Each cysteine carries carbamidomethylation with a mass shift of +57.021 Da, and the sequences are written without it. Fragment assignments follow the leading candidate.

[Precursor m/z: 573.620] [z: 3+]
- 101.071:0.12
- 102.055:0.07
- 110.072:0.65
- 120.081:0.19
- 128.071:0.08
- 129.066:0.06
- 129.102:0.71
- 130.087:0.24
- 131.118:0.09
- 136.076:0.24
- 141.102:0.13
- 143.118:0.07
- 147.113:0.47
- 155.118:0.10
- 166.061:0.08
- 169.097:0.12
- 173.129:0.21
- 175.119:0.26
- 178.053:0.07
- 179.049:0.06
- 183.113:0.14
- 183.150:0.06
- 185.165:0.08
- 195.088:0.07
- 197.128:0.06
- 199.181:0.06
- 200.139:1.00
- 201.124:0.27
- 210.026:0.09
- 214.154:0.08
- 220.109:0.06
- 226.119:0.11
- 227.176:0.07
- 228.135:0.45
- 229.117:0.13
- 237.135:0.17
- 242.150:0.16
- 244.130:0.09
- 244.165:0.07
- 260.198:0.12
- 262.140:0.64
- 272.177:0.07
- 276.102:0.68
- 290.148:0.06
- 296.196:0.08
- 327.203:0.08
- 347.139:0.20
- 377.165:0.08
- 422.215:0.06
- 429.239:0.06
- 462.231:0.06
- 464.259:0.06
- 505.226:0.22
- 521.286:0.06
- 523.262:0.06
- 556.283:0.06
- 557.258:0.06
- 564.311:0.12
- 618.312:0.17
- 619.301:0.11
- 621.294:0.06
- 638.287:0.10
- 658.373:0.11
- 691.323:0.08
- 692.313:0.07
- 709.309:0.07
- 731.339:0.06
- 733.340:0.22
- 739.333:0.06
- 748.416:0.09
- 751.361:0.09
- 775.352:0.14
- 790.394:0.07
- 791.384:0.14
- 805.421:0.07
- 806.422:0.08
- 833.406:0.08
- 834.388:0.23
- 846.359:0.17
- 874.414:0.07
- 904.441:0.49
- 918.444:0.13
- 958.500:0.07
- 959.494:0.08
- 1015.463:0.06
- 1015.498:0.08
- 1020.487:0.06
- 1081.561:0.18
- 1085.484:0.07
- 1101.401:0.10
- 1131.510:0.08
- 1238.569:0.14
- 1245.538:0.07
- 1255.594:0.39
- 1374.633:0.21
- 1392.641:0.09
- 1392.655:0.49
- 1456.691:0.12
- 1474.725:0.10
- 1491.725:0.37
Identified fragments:
y1: 147.113
y2: 262.140
y3: 377.165
y5: 505.226
y6: 618.312
y7: 733.340
y8: 834.388
y10: 1085.484
y12: 1255.594
y13: 1392.655
y14: 1491.725
b2: 228.135
b3: 327.203
b4: 464.259
b5: 521.286
b7: 748.416
y1-H2O: 129.102
y1-NH3: 130.087
y2-H2O: 244.130
y12-NH3: 1238.569
y12-H2O++: 619.301
y13-H2O: 1374.633
a2: 200.139
int. GA-CO: 101.071
int. GA: 129.066
int. HG: 195.088
int. DI-CO: 201.124
int. DI: 229.117
int. VH: 237.135
int. IGA: 242.150
int. HGIN: 422.215
imm H: 110.072
Proposed peptides:
#1 NIVHGINHTDIGADDK 0.99
Modified residues: none
Bond coverage: 13 of 15
Observed mass: 1717.838 Da
Order not fixed by the main ion series: N1-I2, G12-A13

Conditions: The sample was digested using trypsin. Where isotope peaks gave a fragment's charge, it was converted to its singly charged m/z.